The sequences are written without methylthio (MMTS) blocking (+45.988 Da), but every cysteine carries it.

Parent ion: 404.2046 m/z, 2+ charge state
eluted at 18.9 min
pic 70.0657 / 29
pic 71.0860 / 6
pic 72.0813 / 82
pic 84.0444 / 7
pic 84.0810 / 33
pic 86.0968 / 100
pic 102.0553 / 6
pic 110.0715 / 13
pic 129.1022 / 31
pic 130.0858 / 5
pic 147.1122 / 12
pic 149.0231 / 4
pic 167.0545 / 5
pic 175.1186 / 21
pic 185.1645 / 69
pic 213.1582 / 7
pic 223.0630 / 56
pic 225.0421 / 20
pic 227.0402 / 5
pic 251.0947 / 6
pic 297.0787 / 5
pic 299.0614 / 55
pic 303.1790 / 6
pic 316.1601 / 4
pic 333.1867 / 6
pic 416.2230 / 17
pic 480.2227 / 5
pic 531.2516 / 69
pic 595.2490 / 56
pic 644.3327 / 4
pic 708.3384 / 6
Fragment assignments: 175.1186 (y1 +R), 333.1867 (y3 +TG), 480.2227 (y4 +M(+15.99)), 595.2490 (y5 +D), 708.3384 (y6 +I), 213.1582 (b2 +VI), 316.1601 (y3-NH3), 416.2230 (y4-CH4SO), 531.2516 (y5-CH4SO), 644.3327 (y6-CH4SO), 185.1645 (a2), 72.0813 (imm(V)), 86.0968 (imm(L/I))
Likeliest peptide: VIDM(+15.99)TGR [confident, 99%]
Modifications: oxidation on M4
Elemental formula: C32H58N10O12S
Monoisotopic mass: 806.3956 Da
Precursor mass error: -1.2 ppm
Explained intensity: 60%
Bonds covered: 5 of 6
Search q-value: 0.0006
Order not fixed by the main ion series: T5-G6

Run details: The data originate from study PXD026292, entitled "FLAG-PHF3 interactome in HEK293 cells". The analysed material came from Homo sapiens. Anti-FLAG M2 immunoprecipitation from transfected HEK293T lysates, glycine elution, reduction/alkylation, trypsin digest, C18 StageTip desalting; nanoLC (PepMap C18, 120 min gradient) on Q Exactive, data-dependent top-12 MS/MS. Conditions of this sample: strain: HEK293T; material: cells (anti-FLAG immunoprecipitate); treatment: empty vector control; time: 48 h after transfection; extract: glycine eluate, trypsin digest. Proteolytic enzyme: trypsin. Peptides were fragmented with HCD and the spectra were recorded on Q Exactive.